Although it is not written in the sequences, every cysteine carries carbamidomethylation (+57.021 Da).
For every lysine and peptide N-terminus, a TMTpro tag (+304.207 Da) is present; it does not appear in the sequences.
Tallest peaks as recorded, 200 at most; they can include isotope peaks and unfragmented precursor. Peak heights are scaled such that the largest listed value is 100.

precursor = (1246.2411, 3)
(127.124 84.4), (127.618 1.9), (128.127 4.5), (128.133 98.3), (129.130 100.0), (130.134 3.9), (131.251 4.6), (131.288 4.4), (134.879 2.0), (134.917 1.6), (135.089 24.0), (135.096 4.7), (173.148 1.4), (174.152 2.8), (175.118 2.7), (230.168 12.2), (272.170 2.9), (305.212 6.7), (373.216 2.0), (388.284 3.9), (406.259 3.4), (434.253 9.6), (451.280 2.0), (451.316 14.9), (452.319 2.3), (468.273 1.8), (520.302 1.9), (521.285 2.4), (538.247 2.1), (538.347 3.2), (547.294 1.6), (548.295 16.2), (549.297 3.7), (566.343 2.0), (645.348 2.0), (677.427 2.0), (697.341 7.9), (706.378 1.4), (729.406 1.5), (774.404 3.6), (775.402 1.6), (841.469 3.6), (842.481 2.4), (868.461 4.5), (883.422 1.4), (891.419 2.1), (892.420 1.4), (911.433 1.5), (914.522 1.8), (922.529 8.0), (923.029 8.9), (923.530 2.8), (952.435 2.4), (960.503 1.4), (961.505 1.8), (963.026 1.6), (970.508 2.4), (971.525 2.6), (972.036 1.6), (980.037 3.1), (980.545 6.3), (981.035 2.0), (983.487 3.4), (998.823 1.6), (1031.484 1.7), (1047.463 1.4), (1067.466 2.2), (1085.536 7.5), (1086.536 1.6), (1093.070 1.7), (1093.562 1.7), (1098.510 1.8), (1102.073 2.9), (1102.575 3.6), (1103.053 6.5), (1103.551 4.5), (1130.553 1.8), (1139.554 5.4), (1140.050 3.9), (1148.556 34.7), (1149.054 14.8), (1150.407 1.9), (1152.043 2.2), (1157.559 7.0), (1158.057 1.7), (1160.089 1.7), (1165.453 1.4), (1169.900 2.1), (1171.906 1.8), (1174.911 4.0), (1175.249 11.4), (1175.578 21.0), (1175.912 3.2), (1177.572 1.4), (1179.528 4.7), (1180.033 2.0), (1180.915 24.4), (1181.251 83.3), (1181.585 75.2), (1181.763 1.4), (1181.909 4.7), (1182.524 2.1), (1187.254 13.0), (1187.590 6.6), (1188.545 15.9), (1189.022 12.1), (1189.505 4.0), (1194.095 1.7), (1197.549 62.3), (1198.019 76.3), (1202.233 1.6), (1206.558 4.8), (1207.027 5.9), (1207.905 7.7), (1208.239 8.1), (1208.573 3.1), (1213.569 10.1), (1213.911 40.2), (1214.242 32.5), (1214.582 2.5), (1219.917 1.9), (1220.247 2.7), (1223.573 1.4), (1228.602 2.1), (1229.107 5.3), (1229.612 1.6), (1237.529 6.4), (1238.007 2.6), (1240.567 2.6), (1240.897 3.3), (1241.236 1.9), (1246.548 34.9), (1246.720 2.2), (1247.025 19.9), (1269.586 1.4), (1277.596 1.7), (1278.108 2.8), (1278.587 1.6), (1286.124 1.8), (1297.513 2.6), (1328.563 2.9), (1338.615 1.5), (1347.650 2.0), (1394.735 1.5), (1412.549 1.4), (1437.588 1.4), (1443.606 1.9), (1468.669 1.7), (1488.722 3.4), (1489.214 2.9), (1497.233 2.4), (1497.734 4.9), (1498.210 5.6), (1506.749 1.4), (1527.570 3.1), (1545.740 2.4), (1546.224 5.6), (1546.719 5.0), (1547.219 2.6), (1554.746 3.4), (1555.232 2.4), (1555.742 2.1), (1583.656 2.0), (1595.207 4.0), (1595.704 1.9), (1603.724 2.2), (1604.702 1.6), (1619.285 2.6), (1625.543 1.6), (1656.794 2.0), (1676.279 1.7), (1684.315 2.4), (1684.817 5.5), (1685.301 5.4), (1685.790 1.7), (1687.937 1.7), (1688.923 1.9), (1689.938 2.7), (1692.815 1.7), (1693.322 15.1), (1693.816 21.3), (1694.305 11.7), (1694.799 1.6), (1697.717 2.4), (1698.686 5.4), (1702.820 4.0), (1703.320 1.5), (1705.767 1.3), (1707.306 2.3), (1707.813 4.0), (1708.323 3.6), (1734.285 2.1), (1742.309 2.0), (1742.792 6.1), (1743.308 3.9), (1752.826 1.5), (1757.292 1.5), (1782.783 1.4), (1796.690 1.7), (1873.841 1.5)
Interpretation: ENPPVEDS[Phospho]S[Phospho]DEDDKRNQGNLYDK
Est. probability: 90%
Monoisotopic mass: 3735.7124 Da; Precursor error: -2.9 ppm; Intensity explained: 36%; Bonds covered: 13 of 22; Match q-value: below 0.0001; Source protein: Dolichyl-diphosphooligosaccharide--protein glycosyltransferase subunit STT3B (STT3B, Q8TCJ2); Position in protein: 491-513; Precursor neutral mass: 3735.701 Da; Residues whose order the peaks leave open: P4-V5, S8-D10, E11-D12, R15-L20
Fragment annotation:
reporter ion 127.124
reporter ion 128.127
reporter ion 128.133
reporter ion 129.130
reporter ion 130.134
whole tag 305.212
a1 406.259
b1 434.253
y1 451.316
y1+i 452.319
a2 520.302
b2 548.295
b2+i 549.297
y2 566.343
b3 645.348
y9(2+) 706.378
y3 729.406
b5 841.469
y10(2+) 922.529
y10(2+)+i 923.029
y10(2+)+2i 923.530
b6 970.508
y11-NH3(2+) 971.525
y11(2+) 980.037
y11(2+)+i 980.545
b7 1085.536
b7+i 1086.536
y13-H2O(2+) 1093.070
y13-H2O(2+)+i 1093.562
y13(2+) 1102.073
y13(2+)+i 1102.575
y15-H3PO4(2+) 1194.095
precursor-H3PO4(3+) 1213.569
precursor-H3PO4(3+)+i 1213.911
precursor-H3PO4(3+)+2i 1214.242
precursor-H3PO4(3+)+3i 1214.582
precursor-NH3(3+) 1240.567
precursor-NH3(3+)+i 1240.897
precursor-NH3(3+)+2i 1241.236
y16-H3PO4(2+) 1277.596
y16-H3PO4(2+)+i 1278.108
y9-NH3 1394.735
y21-H3PO4(2+) 1546.224
y21-H3PO4(2+)+i 1546.719
y21-H3PO4(2+)+2i 1547.219
y21(2+) 1595.207
y21(2+)+i 1595.704

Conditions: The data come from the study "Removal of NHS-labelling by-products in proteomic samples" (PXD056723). The study covers Homo sapiens and Bos taurus. Experimental condition: strain: Expi293; material: cell line tryptic peptides; treatment: pooled quench conditions; extract: phosphopeptide enriched (Zr IMAC); pooled channels: Tris, hydroxylamine, methylamine quench. The sample was digested using trypsin. For these measurements the instrument was Orbitrap Ascend and fragmentation was done by HCD.